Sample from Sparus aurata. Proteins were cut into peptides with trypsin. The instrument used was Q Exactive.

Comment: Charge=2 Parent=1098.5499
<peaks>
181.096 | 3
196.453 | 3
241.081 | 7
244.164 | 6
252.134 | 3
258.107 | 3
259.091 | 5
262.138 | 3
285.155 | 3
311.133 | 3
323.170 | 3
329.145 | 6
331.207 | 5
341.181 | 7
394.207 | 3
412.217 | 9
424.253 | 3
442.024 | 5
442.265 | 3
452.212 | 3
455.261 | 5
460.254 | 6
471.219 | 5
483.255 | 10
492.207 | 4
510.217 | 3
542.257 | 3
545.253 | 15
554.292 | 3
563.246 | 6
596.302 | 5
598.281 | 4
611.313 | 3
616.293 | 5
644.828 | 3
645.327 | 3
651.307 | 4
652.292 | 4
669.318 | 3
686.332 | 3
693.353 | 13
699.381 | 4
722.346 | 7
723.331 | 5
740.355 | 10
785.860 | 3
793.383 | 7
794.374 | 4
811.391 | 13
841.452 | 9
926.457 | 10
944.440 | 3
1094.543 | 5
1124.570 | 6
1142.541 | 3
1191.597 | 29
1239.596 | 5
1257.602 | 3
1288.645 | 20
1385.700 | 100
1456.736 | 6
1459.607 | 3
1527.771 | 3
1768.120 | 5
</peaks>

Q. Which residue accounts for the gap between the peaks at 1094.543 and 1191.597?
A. The distance between the peaks is 97.054, which fits the residue mass of proline (P), 97.053.

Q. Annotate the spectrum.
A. 262.14 (y2 +DK), 545.25 (y5 +PAD), 616.29 (y6 +A), 926.46 (y10), 1094.54 (y12 +PA), 1191.60 (y13 +P), 596.30 (y13++), 1288.65 (y14 +P), 644.83 (y14++), 1385.70 (y15 +P), 693.35 (y15++), 1456.74 (y16 +A), 1527.77 (y17 +A), 258.11 (b2 +QE), 329.15 (b3 +A), 598.28 (b6 +PTA), 669.32 (b7 +A), 740.36 (b8 +A), 811.39 (b9 +A), 241.08 (b2-NH3), 311.13 (b3-H2O), 510.22 (b5-NH3), 651.31 (b7-H2O), 652.29 (b7-NH3), 722.35 (b8-H2O), 723.33 (b8-NH3), 793.38 (b9-H2O), 285.16 (internal AAAA), 341.18 (internal APTA), 412.22 (internal PTAAA), 460.25 (internal PPPPA), 483.26 (internal PTAAAA), 645.33 (y14++ isotope)

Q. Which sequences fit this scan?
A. {"QEAPTAAAAPPPPAPAAAAPADDK": "near certain, 99%"}

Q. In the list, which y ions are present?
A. y2, y5, y6, y10, y12, y13, y14, y15, y16 and y17.